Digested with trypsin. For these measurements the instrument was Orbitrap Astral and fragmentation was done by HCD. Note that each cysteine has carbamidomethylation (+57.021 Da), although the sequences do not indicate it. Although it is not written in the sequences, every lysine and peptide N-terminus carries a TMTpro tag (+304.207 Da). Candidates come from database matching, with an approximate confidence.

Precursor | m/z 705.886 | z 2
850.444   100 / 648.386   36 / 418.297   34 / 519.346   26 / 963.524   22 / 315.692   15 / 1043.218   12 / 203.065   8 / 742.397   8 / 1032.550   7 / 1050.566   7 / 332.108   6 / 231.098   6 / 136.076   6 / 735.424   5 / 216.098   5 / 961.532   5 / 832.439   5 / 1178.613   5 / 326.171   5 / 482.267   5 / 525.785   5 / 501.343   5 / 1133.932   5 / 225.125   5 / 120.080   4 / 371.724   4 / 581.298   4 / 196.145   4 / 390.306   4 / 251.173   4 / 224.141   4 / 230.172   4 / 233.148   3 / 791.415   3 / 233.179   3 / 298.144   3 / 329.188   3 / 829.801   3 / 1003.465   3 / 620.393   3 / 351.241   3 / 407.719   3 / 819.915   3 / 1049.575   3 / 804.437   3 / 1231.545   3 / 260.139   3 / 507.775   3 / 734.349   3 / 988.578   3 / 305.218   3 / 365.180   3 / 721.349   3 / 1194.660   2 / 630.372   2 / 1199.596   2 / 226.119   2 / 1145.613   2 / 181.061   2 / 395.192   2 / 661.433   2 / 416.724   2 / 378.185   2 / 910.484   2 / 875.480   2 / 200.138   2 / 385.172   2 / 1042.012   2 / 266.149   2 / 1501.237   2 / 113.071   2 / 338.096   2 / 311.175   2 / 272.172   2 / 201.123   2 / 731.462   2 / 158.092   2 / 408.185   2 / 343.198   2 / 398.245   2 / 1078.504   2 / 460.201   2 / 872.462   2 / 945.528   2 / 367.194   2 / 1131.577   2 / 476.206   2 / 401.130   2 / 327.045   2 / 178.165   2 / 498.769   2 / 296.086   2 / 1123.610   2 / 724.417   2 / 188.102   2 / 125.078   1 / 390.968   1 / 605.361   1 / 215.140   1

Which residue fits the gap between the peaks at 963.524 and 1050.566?
It works out to 87.042, which fits serine (S) (residue mass 87.032).

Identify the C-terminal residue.
T, threonine.

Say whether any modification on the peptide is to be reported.
No, nothing to report.

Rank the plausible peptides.
ITESDLSQLT
Confidence: secure, 99%
Other candidates: none

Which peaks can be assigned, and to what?
850.444 (b5); 648.386 (b3); 418.297 (b1); 519.346 (b2); 963.524 (b6); 203.065 (int. SD); 1032.550 (b7-18); 1050.566 (b7); 332.108 (int. ESD); 231.098 (int. TE); 735.424 (b4); 216.098 (int. SQ); 832.439 (b5-18); 1178.613 (b8); 501.343 (b2-18); 390.306 (a1); 233.148 (y2); 620.393 (a3); 630.372 (b3-18); 201.123 (int. LS); 343.198 (y3-18); 945.528 (b6-18); 188.102 (int. SQ-28); 215.140 (y2-18)

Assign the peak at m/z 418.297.
The ion b1 accounts for m/z 418.297: the first residue (I), charge 1+.

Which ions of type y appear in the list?
y2.